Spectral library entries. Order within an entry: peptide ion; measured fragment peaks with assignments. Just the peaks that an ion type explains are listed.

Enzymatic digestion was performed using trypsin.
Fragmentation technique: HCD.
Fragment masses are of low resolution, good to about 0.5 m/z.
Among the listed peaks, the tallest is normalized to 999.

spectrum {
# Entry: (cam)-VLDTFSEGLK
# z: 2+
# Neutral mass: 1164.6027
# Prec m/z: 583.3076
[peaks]
m/z:129.12, y:999, annotation:a1 / m/z:242.19, y:274, annotation:a2 or y2-H2O / m/z:896.54, y:223, annotation:y8
m/z:317.21, y:144, annotation:y3 / m/z:533.34, y:102, annotation:y5 / m/z:1009.70, y:90, annotation:y9
m/z:897.54, y:85, annotation:y8 isotope / m/z:781.53, y:67, annotation:y7 / m/z:147.11, y:51, annotation:y1
m/z:680.46, y:48, annotation:y6 / m/z:120.07, y:45, annotation:imm. F / m/z:446.35, y:44, annotation:y4
m/z:1010.71, y:41, annotation:y9 isotope / m/z:534.33, y:38, annotation:y5 isotope / m/z:879.49, y:30, annotation:y8-NH3
m/z:260.25, y:28, annotation:y2 / m/z:385.31, y:26, annotation:b3 / m/z:782.56, y:23, annotation:y7 isotope
m/z:681.41, y:13, annotation:y6 isotope / m/z:447.22, y:12, annotation:y4 isotope
}
Confidence: 0.85